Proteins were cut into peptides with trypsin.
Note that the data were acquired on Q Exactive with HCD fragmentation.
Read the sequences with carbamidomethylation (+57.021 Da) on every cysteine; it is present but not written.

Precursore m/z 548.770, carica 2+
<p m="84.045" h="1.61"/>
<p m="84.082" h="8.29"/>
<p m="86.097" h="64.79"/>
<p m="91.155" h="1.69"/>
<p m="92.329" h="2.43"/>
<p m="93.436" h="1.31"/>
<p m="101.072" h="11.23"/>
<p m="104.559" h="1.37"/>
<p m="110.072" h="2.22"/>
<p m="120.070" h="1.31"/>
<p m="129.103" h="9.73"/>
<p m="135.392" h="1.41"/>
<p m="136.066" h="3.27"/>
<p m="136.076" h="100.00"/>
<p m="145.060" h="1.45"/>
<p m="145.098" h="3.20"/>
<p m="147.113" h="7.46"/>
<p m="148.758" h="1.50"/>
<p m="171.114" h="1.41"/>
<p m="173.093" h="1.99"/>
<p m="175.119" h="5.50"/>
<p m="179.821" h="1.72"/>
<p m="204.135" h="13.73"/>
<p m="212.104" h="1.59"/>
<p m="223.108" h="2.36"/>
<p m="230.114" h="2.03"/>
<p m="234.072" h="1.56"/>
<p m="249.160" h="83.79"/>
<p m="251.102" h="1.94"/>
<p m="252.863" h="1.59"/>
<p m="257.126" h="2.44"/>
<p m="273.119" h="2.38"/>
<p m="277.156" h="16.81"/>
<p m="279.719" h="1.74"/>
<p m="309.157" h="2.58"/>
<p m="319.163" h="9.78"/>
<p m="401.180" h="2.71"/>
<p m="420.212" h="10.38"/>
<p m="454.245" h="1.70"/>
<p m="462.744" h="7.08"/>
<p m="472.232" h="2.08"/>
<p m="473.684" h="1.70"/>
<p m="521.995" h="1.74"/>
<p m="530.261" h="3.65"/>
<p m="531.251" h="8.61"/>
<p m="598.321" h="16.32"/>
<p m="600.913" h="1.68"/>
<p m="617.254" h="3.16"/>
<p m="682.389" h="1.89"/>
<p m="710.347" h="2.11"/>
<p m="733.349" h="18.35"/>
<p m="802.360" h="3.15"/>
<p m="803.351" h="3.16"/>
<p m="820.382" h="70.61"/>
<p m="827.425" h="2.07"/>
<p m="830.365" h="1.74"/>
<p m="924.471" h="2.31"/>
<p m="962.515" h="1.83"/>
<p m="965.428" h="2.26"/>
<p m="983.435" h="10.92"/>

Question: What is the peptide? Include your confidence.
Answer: LYSGQQTDGK [0.99]

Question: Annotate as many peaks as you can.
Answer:
- y1 +K, 147.113
- y2 +G, 204.135
- y3 +D, 319.163
- y4 +T, 420.212
- y7 +GQQ, 733.349
- y8 +S, 820.382
- b2 +LY, 277.156
- y1-H2O, 129.103
- y5-H2O, 530.261
- y8-NH3, 803.351
- y9-H2O, 965.428
- a2, 249.160
- internal SG, 145.060
- internal QT-H2O, 212.104
- internal YS-CO, 223.108
- internal QT, 230.114
- internal YS, 251.102
- internal QQ, 257.126
- internal SGQ, 273.119
- internal SGQQ, 401.180
- Q-NH3 immonium, 84.045
- K-NH3 immonium, 84.082
- L/I immonium, 86.097
- Q immonium, 101.072
- Y immonium, 136.076

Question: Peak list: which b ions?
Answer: b2.

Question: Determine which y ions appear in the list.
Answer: y1, y2, y3, y4, y7 and y8.

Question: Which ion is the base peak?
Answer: The ion observed at m/z 136.076 is Y immonium. It represents the immonium ion of tyrosine.